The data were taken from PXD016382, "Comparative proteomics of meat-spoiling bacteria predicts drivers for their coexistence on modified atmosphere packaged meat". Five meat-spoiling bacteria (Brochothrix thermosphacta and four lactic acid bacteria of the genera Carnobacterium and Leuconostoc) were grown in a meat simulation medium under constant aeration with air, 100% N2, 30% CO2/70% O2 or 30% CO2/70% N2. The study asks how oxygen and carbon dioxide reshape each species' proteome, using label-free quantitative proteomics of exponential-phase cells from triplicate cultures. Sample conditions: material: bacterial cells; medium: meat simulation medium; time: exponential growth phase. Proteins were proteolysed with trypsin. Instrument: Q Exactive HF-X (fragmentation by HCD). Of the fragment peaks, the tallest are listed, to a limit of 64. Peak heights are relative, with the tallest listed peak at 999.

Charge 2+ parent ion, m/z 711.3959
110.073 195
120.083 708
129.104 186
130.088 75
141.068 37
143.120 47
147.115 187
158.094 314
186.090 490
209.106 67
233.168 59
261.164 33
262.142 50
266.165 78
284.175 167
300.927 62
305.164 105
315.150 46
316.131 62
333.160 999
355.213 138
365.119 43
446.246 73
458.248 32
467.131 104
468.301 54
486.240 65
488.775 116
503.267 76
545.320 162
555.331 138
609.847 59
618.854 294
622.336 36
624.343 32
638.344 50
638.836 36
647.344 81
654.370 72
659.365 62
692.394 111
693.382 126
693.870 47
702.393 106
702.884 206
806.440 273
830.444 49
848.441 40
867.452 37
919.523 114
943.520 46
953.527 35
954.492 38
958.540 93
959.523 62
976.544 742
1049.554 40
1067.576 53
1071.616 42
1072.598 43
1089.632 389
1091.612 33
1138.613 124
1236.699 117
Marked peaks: 333.16: b3, 976.54: y9, 120.08: F immonium, 186.09: b2, 1089.63: y10, 158.09: a2, 618.85: y11(2+), 806.44: y7, 702.88: prec-NH3(2+), 110.07: H immonium, 147.12: y1, 129.10: y1-H2O, 284.18: y2, 545.32: y10(2+), 355.21: y3, 555.33: y5, 1138.61: b11, 1236.70: y11, 488.78: y9(2+), 919.52: y8, 692.39: y6, 702.39: prec-H2O(2+), 305.16: a3, 958.54: y9-H2O, 266.17: y2-H2O, 503.27: b5, 130.09: y1-NH3, 446.25: b4, 654.37: y12(2+), 209.11: internal AH, 486.24: b5-NH3, 959.52: y9-NH3, 316.13: b3-NH3, 233.17: internal FL-CO, 609.85: y11-H2O(2+), 468.30: y4, 1067.58: b10, 638.34: b12(2+), 315.15: b3-H2O, 1072.60: y10-NH3, 1071.62: y10-H2O, 1049.55: b10-H2O, 954.49: b9, 867.45: b8, 261.16: internal FL
Plausible peptides: {"NAFLGINHSIAHK": "70%", "NAFLGINHSLAHK": "30%"}